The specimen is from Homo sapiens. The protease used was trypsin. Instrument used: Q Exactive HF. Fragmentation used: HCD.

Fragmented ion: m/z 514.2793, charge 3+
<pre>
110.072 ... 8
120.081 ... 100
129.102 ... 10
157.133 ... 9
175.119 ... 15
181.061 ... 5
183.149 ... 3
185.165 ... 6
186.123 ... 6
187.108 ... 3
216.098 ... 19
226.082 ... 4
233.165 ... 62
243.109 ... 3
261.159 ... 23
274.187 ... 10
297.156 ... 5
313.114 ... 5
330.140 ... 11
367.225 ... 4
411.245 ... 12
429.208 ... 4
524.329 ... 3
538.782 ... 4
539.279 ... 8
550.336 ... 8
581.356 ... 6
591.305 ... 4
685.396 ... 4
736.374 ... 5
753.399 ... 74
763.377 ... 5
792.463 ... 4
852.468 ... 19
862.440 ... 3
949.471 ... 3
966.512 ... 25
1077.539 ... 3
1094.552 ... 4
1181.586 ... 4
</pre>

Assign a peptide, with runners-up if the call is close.
FLVSQNVD(cam)GLHVR (90%)

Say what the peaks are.
mz,ion
175.119,y1 +R
274.187,y2 +V
411.245,y3 +H
524.329,y4 +L
581.356,y5 +G
753.399,y6 +D(cam)
852.468,y7 +V
966.512,y8 +N
591.305,y10²⁺ +SQ
261.159,b2 +FL
736.374,y6-NH3
1077.539,y9-NH3
538.782,y9-H2O²⁺
539.279,y9-NH3²⁺
233.165,a2
187.108,internal-VS
216.098,internal-SQ
243.109,internal-QN
330.140,internal-SQN
429.208,internal-VSQN
110.072,imm. H
120.081,imm. F

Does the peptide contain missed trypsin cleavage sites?
There are none.

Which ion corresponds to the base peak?
mz=120.081; ion=imm. F; description=the immonium ion of phenylalanine

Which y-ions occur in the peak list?
y1, y2, y3, y4, y5, y6, y7, y8 and y10.

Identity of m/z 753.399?
m/z 753.399 is assigned as y6, that is, the last 6 residues (DGLHVR), charge 1+.